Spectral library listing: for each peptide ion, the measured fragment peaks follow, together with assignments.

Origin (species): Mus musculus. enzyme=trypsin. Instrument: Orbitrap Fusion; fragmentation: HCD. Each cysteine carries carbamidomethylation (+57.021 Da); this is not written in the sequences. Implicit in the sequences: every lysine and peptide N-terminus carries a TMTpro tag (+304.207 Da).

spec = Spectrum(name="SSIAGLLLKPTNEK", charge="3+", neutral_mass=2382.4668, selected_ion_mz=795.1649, moz=[172.19, 173.50, 173.51, 230.17, 233.18, 239.55, 305.22, 338.72, 355.57, 361.04, 388.29, 391.81, 392.25, 451.32, 476.53, 476.57, 479.28, 547.06, 592.37, 662.91, 663.41, 676.44, 719.46, 720.43, 732.50, 746.50, 768.74, 805.51, 833.51, 892.51, 896.57, 924.83, 946.59, 1059.69, 1111.18, 1112.18, 1114.19, 1324.80, 1334.85, 1336.86], intensity=[7, 89, 30, 20, 9, 8, 31, 9, 7, 6, 19, 9, 11, 43, 10, 9, 19, 7, 21, 10, 24, 23, 10, 28, 17, 68, 7, 9, 27, 100, 8, 7, 37, 25, 15, 44, 21, 13, 13, 11], annotation=["", "", "", "", "", "", "tag ion", "", "", "", "", "", "b1", "y1", "", "", "b2", "", "b3", "y6(2+)", "b4", "", "y7(2+)", "b5", "", "b9(2+)", "", "", "b6", "y5", "y11(2+)", "", "b7", "b8", "", "", "", "y6", "", ""])
Est. probability: 99%